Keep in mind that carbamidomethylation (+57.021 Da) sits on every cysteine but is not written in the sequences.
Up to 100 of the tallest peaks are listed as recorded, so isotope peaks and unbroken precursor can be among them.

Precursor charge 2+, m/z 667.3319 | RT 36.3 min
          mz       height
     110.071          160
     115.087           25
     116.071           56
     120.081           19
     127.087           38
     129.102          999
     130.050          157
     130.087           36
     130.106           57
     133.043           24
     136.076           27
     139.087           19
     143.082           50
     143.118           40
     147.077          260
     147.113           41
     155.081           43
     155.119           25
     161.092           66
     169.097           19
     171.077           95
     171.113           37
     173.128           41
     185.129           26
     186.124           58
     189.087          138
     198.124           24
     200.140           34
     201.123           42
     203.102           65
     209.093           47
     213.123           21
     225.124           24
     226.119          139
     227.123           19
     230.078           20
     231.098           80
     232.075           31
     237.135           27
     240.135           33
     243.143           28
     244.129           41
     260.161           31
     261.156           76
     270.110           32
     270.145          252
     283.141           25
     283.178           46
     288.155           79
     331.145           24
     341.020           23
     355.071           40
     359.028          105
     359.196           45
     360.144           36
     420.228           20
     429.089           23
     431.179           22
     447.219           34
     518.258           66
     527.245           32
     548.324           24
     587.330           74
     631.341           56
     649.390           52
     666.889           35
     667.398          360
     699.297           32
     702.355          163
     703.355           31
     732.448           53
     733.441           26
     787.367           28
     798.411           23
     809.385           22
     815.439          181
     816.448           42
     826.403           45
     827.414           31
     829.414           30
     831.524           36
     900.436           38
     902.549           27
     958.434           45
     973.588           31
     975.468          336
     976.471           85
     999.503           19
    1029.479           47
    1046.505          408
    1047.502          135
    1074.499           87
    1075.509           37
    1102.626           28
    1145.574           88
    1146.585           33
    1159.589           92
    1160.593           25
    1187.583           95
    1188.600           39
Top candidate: STVACIDRNGLQ
Probability: 99%
Modifications: only the fixed ones; Molecular formula: C53H92N18O20S; Calculated mass: 1332.6456 Da; Precursor error: +2.7 ppm; Intensity explained: 47%; Backbone bonds with an ion: 8 of 11; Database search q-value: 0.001; Protein: Epidermal growth factor receptor (EGFR, P00533); Taxon: Homo sapiens; Observed mass: 1332.649 Da; Order taken from the database: S1-T2, R8-G10
Ions assigned:
* 130.05 = y1-NH3
* 133.04 = immonium C(cam)
* 143.12 = int(VA-CO)
* 147.08 = y1
* 161.09 = a2
* 171.08 = b2-H2O
* 171.11 = int(VA)
* 173.13 = int(TV-CO)
* 189.09 = b2
* 201.12 = int(TV)
* 232.08 = int(AC)
* 260.16 = y2
* 270.15 = b3-H2O
* 288.16 = b3
* 331.15 = int(VAC)
* 359.20 = b4
* 587.33 = y5
* 702.36 = y6
* 703.36 = y6 isotope
* 798.41 = y7-NH3
* 815.44 = y7
* 816.45 = y7 isotope
* 958.43 = y8-NH3
* 975.47 = y8
* 976.47 = y8 isotope
* 1029.48 = y9-NH3
* 1046.51 = y9
* 1047.50 = y9 isotope
* 1074.50 = b10
* 1075.51 = b10 isotope
* 1145.57 = y10
* 1146.59 = y10 isotope
* 1159.59 = a11
* 1160.59 = a11 isotope
* 1187.58 = b11

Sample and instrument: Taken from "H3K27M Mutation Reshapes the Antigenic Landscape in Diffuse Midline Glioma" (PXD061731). Taxonomy: Homo sapiens. Recorded for this sample: strain: BT245; material: cells; genotype: H3K27M knockout (mutant H3F3A allele disrupted); health: diffuse midline glioma, H3K27-altered; treatment: untreated; medium: tumour stem medium; extract: HLA class I immunoprecipitation (W6/32). Undigested sample; no protease applied. Precursors were fragmented using HCD; instrument: Orbitrap Exploris 480.